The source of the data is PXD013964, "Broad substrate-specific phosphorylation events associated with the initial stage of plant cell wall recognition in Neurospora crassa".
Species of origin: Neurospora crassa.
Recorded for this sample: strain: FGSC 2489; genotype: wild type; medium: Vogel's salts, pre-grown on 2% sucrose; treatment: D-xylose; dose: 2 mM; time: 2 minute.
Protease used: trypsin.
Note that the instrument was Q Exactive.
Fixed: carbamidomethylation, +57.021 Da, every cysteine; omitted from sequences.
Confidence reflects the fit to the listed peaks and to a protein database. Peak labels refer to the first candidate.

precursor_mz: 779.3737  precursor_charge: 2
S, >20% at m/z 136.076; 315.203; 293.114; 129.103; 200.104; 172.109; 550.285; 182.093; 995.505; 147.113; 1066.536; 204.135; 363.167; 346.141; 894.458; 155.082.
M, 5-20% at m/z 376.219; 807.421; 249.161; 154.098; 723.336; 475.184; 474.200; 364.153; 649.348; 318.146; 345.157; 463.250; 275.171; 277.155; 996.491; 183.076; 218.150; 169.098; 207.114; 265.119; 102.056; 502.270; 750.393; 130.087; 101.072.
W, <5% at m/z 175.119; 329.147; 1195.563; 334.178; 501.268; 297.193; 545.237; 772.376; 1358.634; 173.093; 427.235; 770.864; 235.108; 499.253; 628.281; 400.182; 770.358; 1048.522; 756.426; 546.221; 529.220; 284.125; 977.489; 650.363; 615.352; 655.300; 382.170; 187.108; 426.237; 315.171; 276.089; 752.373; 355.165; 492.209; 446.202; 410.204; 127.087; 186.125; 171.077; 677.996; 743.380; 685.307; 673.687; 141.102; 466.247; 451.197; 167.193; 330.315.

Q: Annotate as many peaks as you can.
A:
147.113  y1+
204.135  y2+
275.171  y3+
376.219  y4+
463.250  y5+
550.285  y6+
649.348  y7+
750.393  y8+
807.421  y9+
894.458  y10+
995.505  y11+
1066.536  y12+
1195.563  y13+
1358.634  y14+
200.104  b2+
363.167  b3+
492.209  b4+
129.103  y1-H2O+
130.087  y1-NH3+
186.125  y2-H2O+
187.108  y2-NH3+
977.489  y11-H2O+
1048.522  y12-H2O+
182.093  b2-H2O+
183.076  b2-NH3+
345.157  b3-H2O+
346.141  b3-NH3+
474.200  b4-H2O+
475.184  b4-NH3+
545.237  b5-H2O+
546.221  b5-NH3+
101.072  a1+
172.109  a2+
770.358  precursor-H2O++
770.864  precursor-NH3++
155.082  AT-H2O internal
173.093  AT internal
207.114  AY-CO internal
235.108  AY internal
265.119  YE-CO internal
293.114  YE internal
364.153  AYE internal
102.056  Imm-E
136.076  Imm-Y

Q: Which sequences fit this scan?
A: QAYEATSGTVSSTAGK, 0.99

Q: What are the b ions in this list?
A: b2, b3 and b4.